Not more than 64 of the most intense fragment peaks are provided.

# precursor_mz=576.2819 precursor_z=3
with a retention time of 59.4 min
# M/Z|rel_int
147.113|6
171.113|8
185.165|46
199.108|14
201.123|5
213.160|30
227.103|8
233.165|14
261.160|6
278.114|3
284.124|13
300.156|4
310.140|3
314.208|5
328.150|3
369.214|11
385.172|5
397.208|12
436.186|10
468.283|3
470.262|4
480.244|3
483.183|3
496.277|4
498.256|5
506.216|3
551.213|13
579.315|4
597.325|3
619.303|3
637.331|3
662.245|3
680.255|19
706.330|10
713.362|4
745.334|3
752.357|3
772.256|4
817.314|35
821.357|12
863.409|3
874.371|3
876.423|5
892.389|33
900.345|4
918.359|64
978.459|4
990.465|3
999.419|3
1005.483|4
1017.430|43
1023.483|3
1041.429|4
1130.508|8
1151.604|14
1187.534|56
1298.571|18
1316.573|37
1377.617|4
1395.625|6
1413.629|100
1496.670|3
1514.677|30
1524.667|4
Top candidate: IVTPEGLVTHEDC[Carbamidomethyl]EK
Posterior probability: 99%
Close rivals: nothing close
Molecular formula: C73H119N19O27S | Intensity explained: 78% | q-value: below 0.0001 | Observed mass: 1725.824 Da | Residues the ladder does not order: I1-V2, C13-E14
Assignments: 1413.629: y_12; 918.359: y_7; 1187.534: y_10; 185.165: a_2; 1017.430: y_8; 1316.573: y_11; 817.314: y_6; 1514.677: y_13; 213.160: b_2; 680.255: y_5; 1298.571: y_11-18; 199.108: internal-TP; 284.124: internal-PEG; 551.213: y_4; 397.208: internal-PEGL; 436.186: y_3; 227.103: internal-PE; 1130.508: y_9; 171.113: internal-GL; 1395.625: y_12-18; 147.113: y_1; 201.123: internal-VT; 385.172: internal-TPEG; 314.208: b_3; 496.277: internal-PEGLV; 900.345: y_7-18; 300.156: internal-EGL; 579.315: b_6-18; 999.419: y_8-18; 1496.670: y_13-18; 597.325: b_6; 662.245: y_5-18; 328.150: internal-TPE; 483.183: internal-THED; 310.140: internal-TPE-18

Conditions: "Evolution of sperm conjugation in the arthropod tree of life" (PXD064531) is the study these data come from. Conditions of this sample: organism: Cuerna striata; material: spermatostyles (pooled from several males); extract: SDS-PAGE gel slice, in-gel tryptic digest; fraction: gel slice 3. Enzyme: trypsin. Which instrument? Orbitrap Fusion Lumos.